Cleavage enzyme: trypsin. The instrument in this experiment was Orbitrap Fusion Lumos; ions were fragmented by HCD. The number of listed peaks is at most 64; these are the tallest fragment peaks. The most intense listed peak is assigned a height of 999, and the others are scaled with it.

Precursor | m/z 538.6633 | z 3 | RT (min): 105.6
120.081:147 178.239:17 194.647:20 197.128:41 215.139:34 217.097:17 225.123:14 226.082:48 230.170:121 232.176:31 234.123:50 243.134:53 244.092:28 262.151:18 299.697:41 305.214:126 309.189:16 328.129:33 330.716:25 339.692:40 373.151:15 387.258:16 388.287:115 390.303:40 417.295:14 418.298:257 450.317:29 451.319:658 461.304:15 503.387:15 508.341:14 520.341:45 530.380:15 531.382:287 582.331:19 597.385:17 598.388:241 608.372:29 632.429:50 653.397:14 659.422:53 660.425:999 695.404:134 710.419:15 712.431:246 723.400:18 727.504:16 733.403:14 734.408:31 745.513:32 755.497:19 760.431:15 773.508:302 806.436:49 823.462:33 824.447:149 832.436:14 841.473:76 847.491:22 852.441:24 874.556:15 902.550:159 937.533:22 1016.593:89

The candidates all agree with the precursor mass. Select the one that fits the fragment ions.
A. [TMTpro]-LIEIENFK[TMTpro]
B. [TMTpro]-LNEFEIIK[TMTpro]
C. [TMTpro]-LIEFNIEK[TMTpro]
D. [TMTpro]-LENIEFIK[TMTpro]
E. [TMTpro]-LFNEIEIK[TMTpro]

A fits best.

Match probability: 99%
Identified fragments: 660.425: b3, 451.319: y1, 773.508: b4, 531.382: b2, 418.298: b1, 712.431: y3, 598.388: y2, 902.550: b5, 824.447: y4-NH3, 120.081: immonium F, 695.404: y3-NH3, 305.214: cleaved tag, 1016.593: b6, 841.473: y4, 243.134: int IE, 632.429: a3, 226.082: int EN-H2O, 299.697: y2++, 390.303: a1, 215.139: int IE-CO, 823.462: y4-H2O, 745.513: a4, 244.092: int EN, 937.533: y5-NH3, 755.497: b4-H2O, 874.556: a5, 503.387: a2, 225.123: int IE-H2O